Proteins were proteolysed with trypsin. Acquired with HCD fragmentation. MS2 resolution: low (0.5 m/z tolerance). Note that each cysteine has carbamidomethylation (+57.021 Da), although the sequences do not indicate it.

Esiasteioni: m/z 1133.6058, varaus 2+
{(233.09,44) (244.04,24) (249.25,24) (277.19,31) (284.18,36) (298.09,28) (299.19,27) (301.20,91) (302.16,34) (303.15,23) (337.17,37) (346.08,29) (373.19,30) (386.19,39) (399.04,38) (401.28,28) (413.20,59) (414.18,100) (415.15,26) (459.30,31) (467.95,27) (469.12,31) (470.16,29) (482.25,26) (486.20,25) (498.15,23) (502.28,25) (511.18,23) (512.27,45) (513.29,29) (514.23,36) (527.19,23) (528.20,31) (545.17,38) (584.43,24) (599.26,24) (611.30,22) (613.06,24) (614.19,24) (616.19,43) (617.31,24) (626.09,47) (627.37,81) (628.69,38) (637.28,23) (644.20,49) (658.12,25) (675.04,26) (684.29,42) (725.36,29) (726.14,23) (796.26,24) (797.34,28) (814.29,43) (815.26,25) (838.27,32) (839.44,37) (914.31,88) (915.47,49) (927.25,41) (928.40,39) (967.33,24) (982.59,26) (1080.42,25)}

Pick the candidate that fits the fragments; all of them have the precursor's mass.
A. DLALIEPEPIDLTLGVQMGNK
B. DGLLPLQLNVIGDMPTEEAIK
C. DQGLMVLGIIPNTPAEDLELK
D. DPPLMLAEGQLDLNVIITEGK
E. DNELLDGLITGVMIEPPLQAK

C: DQGLMVLGIIPNTPAEDLELK. b and y ions matched to peaks: 2 for A, 1 for B, 11 for C, 0 for D and 2 for E.

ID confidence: 0.99
Assigned peaks: 244.04 = b_2 | 301.20 = b_3 | 414.18 = b_4 | 415.15 = b_4 isotope | 502.28 = y_4 | 527.19 = b_5-H2O | 528.20 = b_5-NH3 | 545.17 = b_5 | 599.26 = y_5-H2O | 644.20 = b_6 | 796.26 = b_8-H2O | 797.34 = b_8-NH3 | 814.29 = b_8 | 815.26 = b_8 isotope | 914.31 = y_8 | 915.47 = y_8 isotope | 927.25 = b_9 or y_17++